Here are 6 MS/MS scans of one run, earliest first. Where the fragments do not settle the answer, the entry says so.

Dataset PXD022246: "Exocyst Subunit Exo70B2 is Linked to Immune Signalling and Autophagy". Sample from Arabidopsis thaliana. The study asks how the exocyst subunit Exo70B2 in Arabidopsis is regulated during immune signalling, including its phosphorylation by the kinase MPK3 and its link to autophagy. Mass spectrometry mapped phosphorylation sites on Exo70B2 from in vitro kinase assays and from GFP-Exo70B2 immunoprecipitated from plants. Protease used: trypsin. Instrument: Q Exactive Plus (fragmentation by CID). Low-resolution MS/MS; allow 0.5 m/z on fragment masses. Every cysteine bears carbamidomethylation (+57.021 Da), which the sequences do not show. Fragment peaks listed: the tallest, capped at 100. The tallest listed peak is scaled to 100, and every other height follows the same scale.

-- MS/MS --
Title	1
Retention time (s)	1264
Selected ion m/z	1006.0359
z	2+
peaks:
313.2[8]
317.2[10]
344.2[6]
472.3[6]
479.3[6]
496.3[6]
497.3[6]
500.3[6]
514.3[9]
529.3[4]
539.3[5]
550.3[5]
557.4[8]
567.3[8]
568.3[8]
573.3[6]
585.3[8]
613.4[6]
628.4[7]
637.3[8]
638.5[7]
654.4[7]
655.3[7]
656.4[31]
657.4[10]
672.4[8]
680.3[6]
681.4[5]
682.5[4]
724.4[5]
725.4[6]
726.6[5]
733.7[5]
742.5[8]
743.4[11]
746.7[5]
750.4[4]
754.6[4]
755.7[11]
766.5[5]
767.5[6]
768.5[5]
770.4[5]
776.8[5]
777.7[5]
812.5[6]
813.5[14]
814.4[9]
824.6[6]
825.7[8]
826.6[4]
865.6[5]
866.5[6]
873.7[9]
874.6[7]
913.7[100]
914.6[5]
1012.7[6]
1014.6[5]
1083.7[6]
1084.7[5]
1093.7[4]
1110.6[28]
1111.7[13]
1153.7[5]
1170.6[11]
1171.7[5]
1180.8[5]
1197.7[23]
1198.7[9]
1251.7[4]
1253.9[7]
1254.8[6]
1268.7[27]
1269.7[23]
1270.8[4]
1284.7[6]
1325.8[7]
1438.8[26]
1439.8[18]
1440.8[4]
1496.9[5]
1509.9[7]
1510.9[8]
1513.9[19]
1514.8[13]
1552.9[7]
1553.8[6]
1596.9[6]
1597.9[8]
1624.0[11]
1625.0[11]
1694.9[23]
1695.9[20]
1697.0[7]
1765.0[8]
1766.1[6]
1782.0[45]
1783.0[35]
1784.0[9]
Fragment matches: 317.2 y3, 573.3 y6, 743.4 y8, 814.4 y9, 1014.6 y11, 1170.6 y13, 1269.7 y14, 1513.9 y16, 913.7 y19^2, 742.5 b7, 1110.6 b11, 1197.7 b12, 1268.7 b13, 1325.8 b14, 1438.8 b15, 1552.9 b16, 1624.0 b17, 1694.9 b18, 1782.0 b19, 1153.7 y13-NH3, 724.4 b7-H2O, 824.6 b8-NH3, 1093.7 b11-NH3, 1180.8 b12-NH3, 1765.0 b19-NH3, 567.3 a6, 813.5 a8, 1111.7 b11 iso1, 1171.7 y13 iso1, 1198.7 b12 iso1, 1270.8 y14 iso1, 1439.8 b15 iso1, 1514.8 y16 iso1, 1553.8 b16 iso1, 1625.0 b17 iso1, 1695.9 b18 iso1, 1766.1 b19-NH3 iso1, 1783.0 b19 iso1
Call: GQPSKPFVGVLSAGINAASPN (0.99)
Calculated monoisotopic mass: 2010.0534 Da
Species: Escherichia coli

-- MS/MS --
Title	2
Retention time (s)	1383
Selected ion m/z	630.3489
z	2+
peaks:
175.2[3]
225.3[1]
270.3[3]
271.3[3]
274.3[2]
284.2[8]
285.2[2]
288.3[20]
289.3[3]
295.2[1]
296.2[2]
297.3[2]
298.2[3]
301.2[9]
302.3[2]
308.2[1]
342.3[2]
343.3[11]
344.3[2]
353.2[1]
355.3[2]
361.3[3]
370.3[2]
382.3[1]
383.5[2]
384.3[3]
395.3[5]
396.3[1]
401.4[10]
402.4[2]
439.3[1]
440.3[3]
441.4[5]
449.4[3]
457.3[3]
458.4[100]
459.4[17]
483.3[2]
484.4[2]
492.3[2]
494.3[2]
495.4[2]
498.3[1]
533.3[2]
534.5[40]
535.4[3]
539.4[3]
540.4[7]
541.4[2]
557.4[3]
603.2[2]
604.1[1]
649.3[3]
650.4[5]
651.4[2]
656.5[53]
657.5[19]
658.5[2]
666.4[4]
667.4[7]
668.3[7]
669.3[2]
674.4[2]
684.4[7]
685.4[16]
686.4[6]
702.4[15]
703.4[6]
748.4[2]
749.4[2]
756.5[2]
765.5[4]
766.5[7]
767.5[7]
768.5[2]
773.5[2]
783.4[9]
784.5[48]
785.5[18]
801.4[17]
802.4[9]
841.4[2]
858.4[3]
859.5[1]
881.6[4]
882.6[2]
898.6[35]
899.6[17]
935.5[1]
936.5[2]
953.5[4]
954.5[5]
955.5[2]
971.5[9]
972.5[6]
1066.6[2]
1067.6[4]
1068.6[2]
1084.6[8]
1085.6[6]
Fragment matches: 288.3 y2, 401.4 y3, 458.4 y4, 557.4 y5, 656.5 y6, 784.5 y7, 898.6 y8, 361.3 b3, 702.4 b6, 801.4 b7, 858.4 b8, 971.5 b9, 270.3 y2-H2O, 271.3 y2-NH3, 384.3 y3-NH3, 440.3 y4-H2O, 441.4 y4-NH3, 539.4 y5-H2O, 540.4 y5-NH3, 767.5 y7-NH3, 881.6 y8-NH3, 343.3 b3-H2O, 457.3 b4-H2O, 684.4 b6-H2O, 685.4 b6-NH3, 783.4 b7-H2O, 841.4 b8-NH3, 953.5 b9-H2O, 954.5 b9-NH3, 1066.6 b10-H2O, 1084.6 b10 or y9, 402.4 y3 iso1, 459.4 y4 iso1, 541.4 y5-NH3 iso1, 657.5 y6 iso1, 686.4 b6-NH3 iso1, 703.4 b6 iso1, 768.5 y7-NH3 iso1, 785.5 y7 iso1, 802.4 b7 iso1, 859.5 b8 iso1, 882.6 y8-NH3 iso1, 899.6 y8 iso1, 955.5 b9-NH3 iso1, 972.5 b9 iso1
Call: SSWNQVVGLLR as its M+1 isotope (0.99)
Calculated monoisotopic mass: 1257.6830 Da

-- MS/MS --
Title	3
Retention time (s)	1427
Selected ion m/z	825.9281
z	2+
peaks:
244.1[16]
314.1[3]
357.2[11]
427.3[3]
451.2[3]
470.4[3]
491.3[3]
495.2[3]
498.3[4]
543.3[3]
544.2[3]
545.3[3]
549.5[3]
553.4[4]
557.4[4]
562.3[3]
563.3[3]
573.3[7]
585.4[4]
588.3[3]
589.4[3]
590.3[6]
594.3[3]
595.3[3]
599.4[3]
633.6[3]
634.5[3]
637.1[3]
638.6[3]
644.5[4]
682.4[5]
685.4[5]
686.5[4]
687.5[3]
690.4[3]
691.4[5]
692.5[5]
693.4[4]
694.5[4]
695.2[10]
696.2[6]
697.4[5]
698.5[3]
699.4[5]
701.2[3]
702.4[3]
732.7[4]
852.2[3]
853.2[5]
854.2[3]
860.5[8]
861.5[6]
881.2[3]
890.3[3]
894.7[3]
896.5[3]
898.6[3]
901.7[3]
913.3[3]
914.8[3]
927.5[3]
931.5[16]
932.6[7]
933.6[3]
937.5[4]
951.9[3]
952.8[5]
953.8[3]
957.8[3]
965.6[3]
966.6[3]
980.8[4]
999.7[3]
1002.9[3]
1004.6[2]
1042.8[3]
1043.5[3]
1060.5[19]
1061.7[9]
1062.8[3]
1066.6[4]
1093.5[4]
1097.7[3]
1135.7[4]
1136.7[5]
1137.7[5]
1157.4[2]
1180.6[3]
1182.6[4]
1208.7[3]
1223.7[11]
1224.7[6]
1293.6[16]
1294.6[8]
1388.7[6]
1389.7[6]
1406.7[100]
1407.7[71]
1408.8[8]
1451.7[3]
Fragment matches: 244.1 y2, 357.2 y3, 470.4 y4, 585.4 y5, 860.5 y7, 931.5 y8, 1060.5 y9, 1223.7 y10, 1451.7 y12, 314.1 b3, 427.3 b4, 590.3 b5, 937.5 b8, 1180.6 b10, 1293.6 b11, 1406.7 b12, 1043.5 y9-NH3, 1388.7 b12-H2O, 562.3 a5, 691.4 a6, 861.5 y7 iso1, 932.6 y8 iso1, 1061.7 y9 iso1, 1224.7 y10 iso1, 1294.6 b11 iso1, 1407.7 b12 iso1
Call: VVDLYEAM(+15.99)QDLIPK as its M+1 isotope (0.99)
Calculated monoisotopic mass: 1648.8382 Da

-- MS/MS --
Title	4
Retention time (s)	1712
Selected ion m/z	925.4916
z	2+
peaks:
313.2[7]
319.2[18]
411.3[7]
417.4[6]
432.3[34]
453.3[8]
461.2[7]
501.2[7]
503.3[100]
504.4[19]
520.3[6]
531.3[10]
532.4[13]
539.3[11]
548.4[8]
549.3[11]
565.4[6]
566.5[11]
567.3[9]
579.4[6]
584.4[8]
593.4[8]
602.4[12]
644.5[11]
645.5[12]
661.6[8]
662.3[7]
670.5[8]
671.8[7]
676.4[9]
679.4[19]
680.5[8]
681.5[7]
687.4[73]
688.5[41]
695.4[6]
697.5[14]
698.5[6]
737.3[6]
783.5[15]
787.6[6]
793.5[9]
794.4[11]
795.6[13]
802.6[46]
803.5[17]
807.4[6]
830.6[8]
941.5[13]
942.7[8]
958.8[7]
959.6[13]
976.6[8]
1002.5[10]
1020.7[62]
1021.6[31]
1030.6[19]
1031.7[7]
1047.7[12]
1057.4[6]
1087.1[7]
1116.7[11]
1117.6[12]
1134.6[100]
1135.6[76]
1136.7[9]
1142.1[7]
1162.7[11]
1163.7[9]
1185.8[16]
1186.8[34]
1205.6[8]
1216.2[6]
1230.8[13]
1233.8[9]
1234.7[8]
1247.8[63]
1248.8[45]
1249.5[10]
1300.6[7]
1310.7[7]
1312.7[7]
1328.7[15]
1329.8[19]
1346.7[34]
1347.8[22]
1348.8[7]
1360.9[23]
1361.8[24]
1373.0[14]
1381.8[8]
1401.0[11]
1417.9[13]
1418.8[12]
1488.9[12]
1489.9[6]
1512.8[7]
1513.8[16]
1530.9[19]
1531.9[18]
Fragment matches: 319.2 y3, 432.3 y4, 503.3 y5, 687.4 y7, 802.6 y8, 1020.7 y10, 1134.6 y11, 1247.8 y12, 1360.9 y13, 1488.9 y14, 795.6 y15^2, 602.4 b6, 976.6 b9, 1047.7 b10, 1162.7 b11, 1233.8 b12, 1346.7 b13, 1417.9 b14, 1530.9 b15, 670.5 y7-NH3, 1116.7 y11-H2O, 1117.6 y11-NH3, 584.4 b6-H2O, 697.5 b7-H2O, 959.6 b9-NH3, 1030.6 b10-NH3, 1328.7 b13-H2O, 1329.8 b13-NH3, 1512.8 b15-H2O, 1513.8 b15-NH3, 461.2 a5, 1205.6 a12, 504.4 y5 iso1, 688.5 y7 iso1, 803.5 y8 iso1, 1021.6 y10 iso1, 1031.7 b10-NH3 iso1, 1135.6 y11 iso1, 1163.7 b11 iso1, 1234.7 b12 iso1, 1248.8 y12 iso1, 1347.8 b13 iso1, 1361.8 y13 iso1, 1418.8 b14 iso1, 1489.9 y14 iso1, 1531.9 b15 iso1
Call: GTTTQLLNFADAIALGSR as its M+1 isotope (0.99)
Calculated monoisotopic mass: 1847.9741 Da

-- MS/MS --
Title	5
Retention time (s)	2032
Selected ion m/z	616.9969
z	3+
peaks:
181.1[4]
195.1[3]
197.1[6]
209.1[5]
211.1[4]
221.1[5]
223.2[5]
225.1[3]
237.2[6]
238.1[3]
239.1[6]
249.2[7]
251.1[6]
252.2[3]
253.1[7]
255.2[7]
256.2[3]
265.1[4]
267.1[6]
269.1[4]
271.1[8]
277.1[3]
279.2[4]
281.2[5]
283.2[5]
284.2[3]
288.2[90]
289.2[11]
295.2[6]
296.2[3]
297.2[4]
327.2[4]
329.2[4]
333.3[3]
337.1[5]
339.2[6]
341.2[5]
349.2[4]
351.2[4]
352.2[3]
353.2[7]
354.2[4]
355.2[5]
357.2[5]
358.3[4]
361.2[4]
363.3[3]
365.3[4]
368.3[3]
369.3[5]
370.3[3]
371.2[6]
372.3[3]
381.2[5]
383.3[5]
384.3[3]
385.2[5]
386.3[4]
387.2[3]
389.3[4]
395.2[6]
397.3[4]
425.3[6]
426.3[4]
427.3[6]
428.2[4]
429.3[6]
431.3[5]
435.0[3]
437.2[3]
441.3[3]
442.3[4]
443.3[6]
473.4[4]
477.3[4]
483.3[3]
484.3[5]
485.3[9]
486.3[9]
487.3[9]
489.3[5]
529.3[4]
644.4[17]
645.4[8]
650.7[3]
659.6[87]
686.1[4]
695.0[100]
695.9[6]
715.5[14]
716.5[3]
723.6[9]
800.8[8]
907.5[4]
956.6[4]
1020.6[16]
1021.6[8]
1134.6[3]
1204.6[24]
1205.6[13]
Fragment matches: 288.2 y2, 644.4 y6, 715.5 y7, 249.2 b2, 477.3 b4, 907.5 b8, 1020.6 b9, 1204.6 b11, 659.6 b12^2, 695.0 b13^2, 723.6 b14^2, 442.3 y4-H2O, 443.3 y4-NH3, 221.1 a2, 716.5 y7 iso1, 1021.6 b9 iso1, 1205.6 b11 iso1
Call: TFLDSVDELLAIAGDLR as its M+1 isotope (0.85); another sequence or form (0.15)
Calculated monoisotopic mass: 1846.9676 Da

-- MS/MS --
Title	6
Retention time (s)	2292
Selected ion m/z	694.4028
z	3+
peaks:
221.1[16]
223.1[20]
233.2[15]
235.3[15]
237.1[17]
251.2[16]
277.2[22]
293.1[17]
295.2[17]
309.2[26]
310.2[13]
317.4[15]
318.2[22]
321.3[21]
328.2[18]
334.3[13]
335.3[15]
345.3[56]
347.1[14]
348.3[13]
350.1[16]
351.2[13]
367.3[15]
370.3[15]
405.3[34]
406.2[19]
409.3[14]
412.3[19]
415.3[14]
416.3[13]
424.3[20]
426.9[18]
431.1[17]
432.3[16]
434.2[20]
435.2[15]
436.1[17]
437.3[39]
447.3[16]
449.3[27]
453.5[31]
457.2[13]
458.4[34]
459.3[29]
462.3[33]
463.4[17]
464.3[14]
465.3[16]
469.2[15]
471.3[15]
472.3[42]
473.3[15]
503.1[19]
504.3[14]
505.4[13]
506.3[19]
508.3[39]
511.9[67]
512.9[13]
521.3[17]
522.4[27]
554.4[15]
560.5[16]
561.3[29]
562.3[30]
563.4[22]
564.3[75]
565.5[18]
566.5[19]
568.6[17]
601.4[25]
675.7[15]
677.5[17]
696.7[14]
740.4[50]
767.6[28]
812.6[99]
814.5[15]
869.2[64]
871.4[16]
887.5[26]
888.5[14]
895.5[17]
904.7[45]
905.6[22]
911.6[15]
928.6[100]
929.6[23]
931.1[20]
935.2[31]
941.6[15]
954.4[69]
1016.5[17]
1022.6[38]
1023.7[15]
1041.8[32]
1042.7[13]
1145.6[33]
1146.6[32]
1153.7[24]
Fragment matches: 345.3 y3, 458.4 y4, 928.6 y9, 1041.8 y10, 935.2 y18^2, 767.6 b7, 941.6 b9, 1153.7 b11, 812.6 b16^2, 869.2 b17^2, 904.7 b18^2, 954.4 b19^2, 328.2 y3-NH3, 911.6 y9-NH3, 511.9 b10-H2O^2, 929.6 y9 iso1, 1042.7 y10 iso1
Call: IVIEALQSSVIGDLNAIAVR (0.80); another sequence or form (0.20)